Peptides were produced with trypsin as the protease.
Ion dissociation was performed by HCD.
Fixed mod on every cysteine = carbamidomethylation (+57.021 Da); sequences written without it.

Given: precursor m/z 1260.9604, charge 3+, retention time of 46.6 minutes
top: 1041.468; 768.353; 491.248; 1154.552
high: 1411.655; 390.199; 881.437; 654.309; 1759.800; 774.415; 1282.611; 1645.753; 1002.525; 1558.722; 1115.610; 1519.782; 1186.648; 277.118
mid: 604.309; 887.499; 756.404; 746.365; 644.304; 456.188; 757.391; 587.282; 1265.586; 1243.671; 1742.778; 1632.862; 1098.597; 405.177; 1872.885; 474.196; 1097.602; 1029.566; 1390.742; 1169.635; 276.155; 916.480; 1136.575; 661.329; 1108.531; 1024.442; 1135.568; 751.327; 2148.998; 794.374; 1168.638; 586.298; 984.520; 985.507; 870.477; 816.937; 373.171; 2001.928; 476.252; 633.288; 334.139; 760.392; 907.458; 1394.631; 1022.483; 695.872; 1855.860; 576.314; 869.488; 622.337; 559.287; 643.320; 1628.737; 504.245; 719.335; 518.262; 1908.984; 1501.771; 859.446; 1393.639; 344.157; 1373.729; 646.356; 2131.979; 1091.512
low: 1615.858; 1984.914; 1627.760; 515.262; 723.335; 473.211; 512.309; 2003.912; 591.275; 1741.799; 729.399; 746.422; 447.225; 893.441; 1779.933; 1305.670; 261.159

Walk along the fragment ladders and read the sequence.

At charge 3+, a precursor m/z of 1260.9604 gives a neutral mass of 3779.859 Da.

y series from the C-terminal end, starting value H2O + H+ (19.018):
y2 276.155: +257.137 = a gap that could be E + K, or R + T
y3 390.199: +114.044 = N
y4 491.248: +101.049 = T
y5 654.309: +163.061 = Y
y6 768.353: +114.044 = N
y7 881.437: +113.084 = L/I
y8 1041.468: +160.031 = C(+57.02)
y9 1154.552: +113.084 = L/I
y10 1282.611: +128.059 = Q
y11 1411.655: +129.044 = E
y12 1558.722: +147.067 = F
y13 1645.753: +87.031 = S
y14 1759.800: +114.047 = N
y15 1872.885: +113.085 = L/I
y16 2001.928: +129.043 = E
y17 2148.998: +147.070 = F
How far from the last y ion to MH+? 1631.87 = a gap, left open

The b ladder begins at 1.007 (a proton) and is read from the N-terminus:
b? 344.157: +343.150 = a gap, left open
b? 604.309: +260.152 = a gap that could be F + L/I
b? 661.329: +57.020 = G
b? 774.415: +113.086 = L/I
b? 887.499: +113.084 = L/I
b? 1002.525: +115.026 = D
b? 1115.610: +113.085 = L/I
b? 1186.648: +71.038 = A
b? 1243.671: +57.023 = G
b? 1390.742: +147.071 = F
b? 1519.782: +129.040 = E
b? 1632.862: +113.080 = L/I
b? 1779.933: +147.071 = F
b? 1908.984: +129.051 = E

Putting the steps together: [343.150 Da][260.152 Da]GLLDLAGFELFELNSFEQLCLNYTN[257.137 Da]. This is not a full sequence. Leu and Ile weigh the same, so both are written L.

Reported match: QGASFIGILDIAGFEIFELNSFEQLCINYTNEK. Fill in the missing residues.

343.150: QGAS, 343.149 by calculation
260.152: FI, 260.152 by calculation
257.137: EK, 257.138 by calculation
Calculated mass 3779.839 Da; observed 3779.859 Da.

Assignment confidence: secure, 98%
Annotated peaks: y(2) (276.16), y(3) (390.20), y(4) (491.25), y(5) (654.31), y(6) (768.35), y(7) (881.44), y(8) (1041.47), y(9) (1154.55), y(10) (1282.61), y(11) (1411.66), y(12) (1558.72), y(13) (1645.75), y(14) (1759.80), y(15) (1872.89), y(16) (2001.93), y(17) (2149.00), b(4) (344.16), b(6) (604.31), b(7) (661.33), b(8) (774.42), b(9) (887.50), b(10) (1002.53), b(11) (1115.61), b(12) (1186.65), b(13) (1243.67), b(14) (1390.74), b(15) (1519.78), b(16) (1632.86), b(17) (1779.93), b(18) (1908.98), y(3)-NH3 (373.17), y(6)-NH3 (751.33), y(8)-NH3 (1024.44), y(10)-NH3 (1265.59), y(11)-H2O (1393.64), y(11)-NH3 (1394.63), y(13)-NH3 (1628.74), y(14)-H2O (1741.80), y(14)-NH3 (1742.78), y(15)-NH3 (1855.86), y(16)-NH3 (1984.91), y(17)-NH3 (2131.98), b(5)-H2O (473.21), b(5)-NH3 (474.20), b(6)-H2O (586.30), b(6)-NH3 (587.28), b(7)-H2O (643.32), b(7)-NH3 (644.30), b(8)-H2O (756.40), b(8)-NH3 (757.39), b(9)-H2O (869.49), b(9)-NH3 (870.48), b(10)-H2O (984.52), b(10)-NH3 (985.51), b(11)-H2O (1097.60), b(12)-H2O (1168.64), b(15)-H2O (1501.77), a(6) (576.31), a(8) (746.42), FI internal (261.16), FE internal (277.12), GFE internal (334.14), FEQ internal (405.18), GFEI internal (447.23), FELN internal (504.25), QLCI internal (515.26), FEQL internal (518.26), b(11)-H2O+i (1098.60), b(12)-H2O+i (1169.64)